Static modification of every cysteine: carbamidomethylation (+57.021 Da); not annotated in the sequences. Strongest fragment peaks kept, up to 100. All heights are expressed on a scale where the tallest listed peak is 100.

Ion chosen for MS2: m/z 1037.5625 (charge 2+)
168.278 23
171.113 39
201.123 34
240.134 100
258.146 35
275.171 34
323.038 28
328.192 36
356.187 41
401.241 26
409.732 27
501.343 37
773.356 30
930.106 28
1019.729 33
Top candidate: VASLTDVECADVLTVLLAGK (confidence 0.60)
Peak assignments: 240.134 is b3-H2O, 171.113 is b2, 501.343 is y5, 258.146 is b3, 201.123 is SL internal, 275.171 is y3

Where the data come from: Taxonomy: Chlamydomonas reinhardtii. The study characterises the ciliary glycocalyx of Chlamydomonas reinhardtii, whose main component is the mucin-like glycoprotein FMG1B, using cryo-EM, cryo-ET and proteomics, and compares wild type with fmg1b and fmg1a-fmg1b mutants. The runs deposited here are in-source CID LC-MS/MS analyses of isolated cilia from the wild-type strain, used to identify N-glycosites of FMG1B. Sample conditions: strain: M32; genotype: wild type; material: isolated cilia. Protease used: trypsin. Spectra were recorded on Q Exactive HF using HCD fragmentation.